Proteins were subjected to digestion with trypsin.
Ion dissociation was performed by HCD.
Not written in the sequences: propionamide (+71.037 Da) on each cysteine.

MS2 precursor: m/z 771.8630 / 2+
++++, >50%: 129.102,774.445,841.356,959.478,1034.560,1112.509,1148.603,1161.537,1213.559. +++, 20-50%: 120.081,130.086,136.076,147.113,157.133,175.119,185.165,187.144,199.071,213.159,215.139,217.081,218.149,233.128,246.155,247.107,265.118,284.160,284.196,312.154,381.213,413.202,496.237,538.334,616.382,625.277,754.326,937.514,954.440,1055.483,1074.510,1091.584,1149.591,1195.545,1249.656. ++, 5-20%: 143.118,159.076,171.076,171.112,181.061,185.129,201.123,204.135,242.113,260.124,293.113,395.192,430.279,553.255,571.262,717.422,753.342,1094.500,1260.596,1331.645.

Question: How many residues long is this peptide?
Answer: 14 residues long.

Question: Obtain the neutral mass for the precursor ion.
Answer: It comes to 1541.711 Da, via (m/z − 1.00728) × 2.

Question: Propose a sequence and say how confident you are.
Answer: ESLTGTLSEEDYAK
Est. probability: 0.99

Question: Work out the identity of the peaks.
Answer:
  129.102 y1-H2O
  130.086 y1-NH3
  136.076 Imm-Y
  147.113 y1
  159.076 int(TG)
  187.144 int(LT-CO)
  199.071 b2-H2O
  201.123 y2-NH3
  215.139 int(LT)
  217.081 b2
  218.149 y2
  242.113 int(TGT-H2O)
  260.124 int(TGT)
  312.154 b3-H2O
  381.213 y3
  413.202 b4-H2O
  496.237 y4
  625.277 y5
  754.326 y6
  841.356 y7
  954.440 y8
  1055.483 y9
  1094.500 y10-H2O
  1112.509 y10
  1195.545 y11-H2O
  1213.559 y11

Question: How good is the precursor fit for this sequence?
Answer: Calculated m/z: 771.8621; error: +1.1 ppm.